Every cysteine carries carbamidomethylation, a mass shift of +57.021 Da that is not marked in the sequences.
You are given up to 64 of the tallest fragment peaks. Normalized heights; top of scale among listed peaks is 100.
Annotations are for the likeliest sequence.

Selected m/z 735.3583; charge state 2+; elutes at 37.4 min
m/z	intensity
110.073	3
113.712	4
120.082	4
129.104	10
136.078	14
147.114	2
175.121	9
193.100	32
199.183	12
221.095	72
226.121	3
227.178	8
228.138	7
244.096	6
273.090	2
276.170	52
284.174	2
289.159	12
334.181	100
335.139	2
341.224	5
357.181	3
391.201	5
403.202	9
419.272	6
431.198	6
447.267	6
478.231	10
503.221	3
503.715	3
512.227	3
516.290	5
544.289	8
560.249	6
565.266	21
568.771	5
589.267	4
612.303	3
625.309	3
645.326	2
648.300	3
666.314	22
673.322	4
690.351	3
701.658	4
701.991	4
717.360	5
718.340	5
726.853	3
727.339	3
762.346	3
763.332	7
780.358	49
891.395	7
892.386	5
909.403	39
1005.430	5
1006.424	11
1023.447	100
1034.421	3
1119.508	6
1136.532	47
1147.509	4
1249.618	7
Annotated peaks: y1 at 175.121 | y2 at 276.170 | y3 at 391.201 | y4 at 478.231 | y5 at 565.266 | y6 at 666.314 | y7 at 780.358 | y8 at 909.403 | y9 at 1023.447 | y9(2+) at 512.227 | y10 at 1136.532 | y10(2+) at 568.771 | y11 at 1249.618 | y11(2+) at 625.309 | b2 at 221.095 | b3 at 334.181 | b4 at 447.267 | b6 at 690.351 | y6-H2O at 648.300 | y7-H2O at 762.346 | y7-NH3 at 763.332 | y8-H2O at 891.395 | y9-H2O at 1005.430 | y9-NH3 at 1006.424 | y9-H2O(2+) at 503.221 | y9-NH3(2+) at 503.715 | y10-NH3 at 1119.508 | b5-NH3 at 544.289 | b6-NH3 at 673.322 | a2 at 193.100 | a4 at 419.272 | internal LL-CO at 199.183 | internal LL at 227.178 | internal LN at 228.138 | internal NE at 244.096 | internal LLN at 341.224 | internal LNE at 357.181 | Imm-Y at 136.078
Peptide candidates:
- GYLLNENTSSDTR	0.99
Mods: none | Calculated monoisotopic mass: 1468.6794 Da | Explained intensity: 86% | Taxon: Carnobacterium divergens | Measured neutral mass: 1468.702 Da

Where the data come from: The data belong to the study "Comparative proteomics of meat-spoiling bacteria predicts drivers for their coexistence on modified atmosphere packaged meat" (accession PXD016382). Conditions of this sample: material: bacterial cells; medium: meat simulation medium; time: exponential growth phase. The peptides come from proteins digested with trypsin. Which instrument and fragmentation? Q Exactive HF-X and HCD.